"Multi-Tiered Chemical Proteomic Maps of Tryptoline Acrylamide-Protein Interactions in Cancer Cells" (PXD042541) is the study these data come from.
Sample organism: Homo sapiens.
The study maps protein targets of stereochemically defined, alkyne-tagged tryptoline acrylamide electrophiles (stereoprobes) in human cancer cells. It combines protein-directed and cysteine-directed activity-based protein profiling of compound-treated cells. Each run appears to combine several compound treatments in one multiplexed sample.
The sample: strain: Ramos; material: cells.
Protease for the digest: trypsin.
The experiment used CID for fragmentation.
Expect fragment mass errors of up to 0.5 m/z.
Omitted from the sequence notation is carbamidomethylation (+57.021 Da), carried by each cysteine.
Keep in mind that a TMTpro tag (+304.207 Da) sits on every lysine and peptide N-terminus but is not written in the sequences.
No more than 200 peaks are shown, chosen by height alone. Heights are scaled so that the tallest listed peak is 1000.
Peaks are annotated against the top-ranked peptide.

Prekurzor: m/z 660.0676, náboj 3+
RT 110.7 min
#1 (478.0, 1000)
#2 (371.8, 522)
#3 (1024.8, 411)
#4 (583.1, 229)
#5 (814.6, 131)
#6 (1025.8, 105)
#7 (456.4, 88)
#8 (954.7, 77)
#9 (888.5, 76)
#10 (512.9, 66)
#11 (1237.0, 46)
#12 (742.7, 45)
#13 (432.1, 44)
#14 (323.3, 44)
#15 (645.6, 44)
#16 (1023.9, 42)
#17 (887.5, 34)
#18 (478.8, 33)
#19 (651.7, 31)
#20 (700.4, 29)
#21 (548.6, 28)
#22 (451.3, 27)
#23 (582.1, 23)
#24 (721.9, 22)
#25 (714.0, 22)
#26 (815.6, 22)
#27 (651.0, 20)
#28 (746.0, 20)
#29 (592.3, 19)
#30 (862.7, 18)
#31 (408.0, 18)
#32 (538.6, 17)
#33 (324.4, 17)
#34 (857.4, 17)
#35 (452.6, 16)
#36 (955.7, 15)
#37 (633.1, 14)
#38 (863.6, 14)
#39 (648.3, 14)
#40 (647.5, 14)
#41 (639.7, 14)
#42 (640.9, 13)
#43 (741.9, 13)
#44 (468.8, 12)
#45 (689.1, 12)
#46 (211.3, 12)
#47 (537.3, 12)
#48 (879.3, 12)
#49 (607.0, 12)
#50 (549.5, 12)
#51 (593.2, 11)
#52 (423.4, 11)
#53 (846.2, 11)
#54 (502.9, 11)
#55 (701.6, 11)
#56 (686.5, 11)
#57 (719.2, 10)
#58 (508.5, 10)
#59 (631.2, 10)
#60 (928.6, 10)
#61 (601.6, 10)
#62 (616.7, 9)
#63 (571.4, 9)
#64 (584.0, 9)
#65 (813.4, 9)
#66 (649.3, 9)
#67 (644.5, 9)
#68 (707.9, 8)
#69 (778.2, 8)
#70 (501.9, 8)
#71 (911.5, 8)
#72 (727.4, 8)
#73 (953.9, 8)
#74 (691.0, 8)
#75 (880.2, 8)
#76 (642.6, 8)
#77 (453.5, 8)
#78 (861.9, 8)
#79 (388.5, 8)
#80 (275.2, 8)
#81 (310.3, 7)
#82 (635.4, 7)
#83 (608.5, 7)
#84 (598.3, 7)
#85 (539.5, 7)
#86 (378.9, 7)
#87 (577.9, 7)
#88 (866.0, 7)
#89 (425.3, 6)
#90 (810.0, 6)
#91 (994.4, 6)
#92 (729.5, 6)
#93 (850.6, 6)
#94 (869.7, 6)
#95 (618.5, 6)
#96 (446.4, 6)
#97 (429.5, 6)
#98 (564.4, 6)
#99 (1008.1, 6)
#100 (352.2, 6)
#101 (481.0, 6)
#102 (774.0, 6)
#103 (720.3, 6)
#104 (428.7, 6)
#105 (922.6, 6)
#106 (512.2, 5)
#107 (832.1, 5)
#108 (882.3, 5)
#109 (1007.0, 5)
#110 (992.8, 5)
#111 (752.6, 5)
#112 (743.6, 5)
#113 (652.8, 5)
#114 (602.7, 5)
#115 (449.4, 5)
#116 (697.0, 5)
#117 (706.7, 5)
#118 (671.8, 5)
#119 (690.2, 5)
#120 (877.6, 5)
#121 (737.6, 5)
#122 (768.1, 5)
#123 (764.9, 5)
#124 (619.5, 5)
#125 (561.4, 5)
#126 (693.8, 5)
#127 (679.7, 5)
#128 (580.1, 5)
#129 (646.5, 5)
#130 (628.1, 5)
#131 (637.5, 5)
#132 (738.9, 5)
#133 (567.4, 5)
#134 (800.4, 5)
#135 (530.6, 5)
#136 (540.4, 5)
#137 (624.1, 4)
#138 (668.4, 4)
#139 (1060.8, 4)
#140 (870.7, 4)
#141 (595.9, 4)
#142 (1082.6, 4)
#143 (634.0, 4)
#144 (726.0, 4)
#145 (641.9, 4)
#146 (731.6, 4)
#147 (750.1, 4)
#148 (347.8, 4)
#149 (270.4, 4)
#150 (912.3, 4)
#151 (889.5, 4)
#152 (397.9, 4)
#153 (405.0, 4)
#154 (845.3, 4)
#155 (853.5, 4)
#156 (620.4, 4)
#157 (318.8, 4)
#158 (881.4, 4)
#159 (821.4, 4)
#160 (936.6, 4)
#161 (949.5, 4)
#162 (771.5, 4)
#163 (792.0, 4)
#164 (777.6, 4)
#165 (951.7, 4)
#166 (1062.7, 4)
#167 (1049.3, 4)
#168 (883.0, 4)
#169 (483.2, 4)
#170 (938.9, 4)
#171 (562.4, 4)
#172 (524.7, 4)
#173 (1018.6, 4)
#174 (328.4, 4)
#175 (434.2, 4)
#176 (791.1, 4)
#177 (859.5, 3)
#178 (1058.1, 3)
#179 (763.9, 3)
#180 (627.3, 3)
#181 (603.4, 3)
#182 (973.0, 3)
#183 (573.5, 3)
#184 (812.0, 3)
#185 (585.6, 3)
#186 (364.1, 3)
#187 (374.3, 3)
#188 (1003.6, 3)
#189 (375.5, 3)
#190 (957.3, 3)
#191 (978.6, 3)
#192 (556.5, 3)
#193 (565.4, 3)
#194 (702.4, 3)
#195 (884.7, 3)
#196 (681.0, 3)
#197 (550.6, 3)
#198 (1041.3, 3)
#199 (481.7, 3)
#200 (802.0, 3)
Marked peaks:
y1: 451.3
y2: 548.6
y3: 645.6
y3++: 323.3
y4: 742.7
y4++: 371.8
y6: 954.7
y6++: 478.0
y8++: 583.1
b5: 814.6
b6++: 456.4
b7: 1024.8
b7++: 512.9
b9: 1237.0
y2 isotope: 549.5
y3 isotope: 646.5
y4 isotope: 743.6
b5 isotope: 815.6
y6 isotope: 955.7
b7 isotope: 1025.8
Candidate: APLDIPIPDPPPK
Confidence: 0.99
Lower-ranked matches: none
Mods: only the fixed ones; Chemical formula: C81[13C]14H154N16[15N]4O24; Share of listed intensity explained: 66%; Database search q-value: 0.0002; Protein match: Proteasome activator complex subunit 2 (PSME2, Q9UL46); Position in protein: 62-74; Organism: Homo sapiens; Observed mass: 1977.181 Da; Residues the ladder does not order: A1-I5, P8-D9